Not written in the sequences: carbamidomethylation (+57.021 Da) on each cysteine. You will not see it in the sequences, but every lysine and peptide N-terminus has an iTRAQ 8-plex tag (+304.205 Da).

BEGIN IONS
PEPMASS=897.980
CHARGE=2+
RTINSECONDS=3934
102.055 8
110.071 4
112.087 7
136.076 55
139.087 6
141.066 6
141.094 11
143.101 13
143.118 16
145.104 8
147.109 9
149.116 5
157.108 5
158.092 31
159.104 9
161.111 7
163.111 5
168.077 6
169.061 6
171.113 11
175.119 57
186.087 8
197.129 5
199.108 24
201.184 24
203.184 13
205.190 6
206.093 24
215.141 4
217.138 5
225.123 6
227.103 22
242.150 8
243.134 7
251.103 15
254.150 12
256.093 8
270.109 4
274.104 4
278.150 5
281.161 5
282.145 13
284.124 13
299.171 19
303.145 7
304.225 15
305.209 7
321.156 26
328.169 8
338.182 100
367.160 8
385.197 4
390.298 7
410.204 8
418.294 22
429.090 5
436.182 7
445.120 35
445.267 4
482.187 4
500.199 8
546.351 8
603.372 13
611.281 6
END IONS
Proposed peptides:
1. LQGIEIPEGTDYR	0.99
PTMs: only the fixed ones; Chemical formula: C72[13C]7H127N20[15N]O26; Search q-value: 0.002; Protein match: HscB mitochondrial iron-sulfur cluster co-chaperone (Hscb, A0A8I6A2K9); Measured neutral mass: 1793.945 Da; Residues the ladder does not order: I4-E8, G9-D11
Fragment matches: 102.06 -> E immonium | 112.09 -> R-NH3 immonium | 136.08 -> Y immonium | 157.11 -> y1-H2O | 158.09 -> y1-NH3 | 175.12 -> y1 | 256.09 -> int. GTD-H2O | 274.10 -> int. GTD | 284.12 -> int. PEG | 299.17 -> int. QGI | 305.21 -> tag ion | 321.16 -> y2-NH3 | 338.18 -> y2 | 390.30 -> a1 | 418.29 -> b1 | 436.18 -> y3-NH3 | 500.20 -> int. PEGTD | 546.35 -> b2 | 603.37 -> b3 | 611.28 -> y5

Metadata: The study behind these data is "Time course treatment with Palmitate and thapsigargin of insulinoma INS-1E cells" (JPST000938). organism=Rattus rattus. Sample details: material: INS-1E insulinoma cells; strain: INS-1E. The proteins were cleaved with trypsin. The mass spectrometer used was LTQ Orbitrap Velos, with HCD as the fragmentation method.